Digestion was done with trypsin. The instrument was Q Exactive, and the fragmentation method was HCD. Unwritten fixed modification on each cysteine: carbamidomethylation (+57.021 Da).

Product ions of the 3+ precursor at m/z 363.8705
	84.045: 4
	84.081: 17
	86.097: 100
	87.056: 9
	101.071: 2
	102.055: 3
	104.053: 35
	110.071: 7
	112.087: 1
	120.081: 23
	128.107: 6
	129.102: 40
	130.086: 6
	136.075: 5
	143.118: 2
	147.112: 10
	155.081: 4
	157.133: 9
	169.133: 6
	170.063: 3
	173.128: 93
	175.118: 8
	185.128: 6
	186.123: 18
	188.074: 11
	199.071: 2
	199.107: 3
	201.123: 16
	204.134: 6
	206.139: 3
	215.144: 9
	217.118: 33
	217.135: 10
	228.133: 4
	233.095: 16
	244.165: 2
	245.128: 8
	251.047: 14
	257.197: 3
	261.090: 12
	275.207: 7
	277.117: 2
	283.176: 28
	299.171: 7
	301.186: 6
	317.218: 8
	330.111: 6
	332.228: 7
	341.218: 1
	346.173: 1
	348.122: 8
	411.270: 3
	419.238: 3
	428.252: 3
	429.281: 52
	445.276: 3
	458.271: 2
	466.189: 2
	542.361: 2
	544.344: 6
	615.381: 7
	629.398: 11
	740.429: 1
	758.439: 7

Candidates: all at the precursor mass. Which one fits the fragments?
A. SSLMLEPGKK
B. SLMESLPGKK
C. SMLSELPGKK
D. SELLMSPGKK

Answer: B

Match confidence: 99%
Marked peaks:
| m/z | ion |
|---|---|
| 84.045 | imm(E-H2O) |
| 84.081 | imm(K-NH3) |
| 86.097 | imm(L/I) |
| 102.055 | imm(E) |
| 104.053 | imm(M) |
| 129.102 | y1-H2O |
| 130.086 | y1-NH3 |
| 147.112 | y1 |
| 155.081 | PG internal |
| 173.128 | a2 |
| 186.123 | GK internal |
| 201.123 | b2 |
| 215.144 | y4++ |
| 233.095 | ME-CO internal |
| 257.197 | y2-H2O |
| 261.090 | ME internal |
| 275.207 | y2 |
| 283.176 | PGK internal |
| 330.111 | MES-H2O internal |
| 332.228 | y3 |
| 348.122 | MES internal |
| 411.270 | y4-H2O |
| 429.281 | y4 |
| 542.361 | y5 |
| 629.398 | y6 |
| 740.429 | y7-H2O |
| 758.439 | y7 |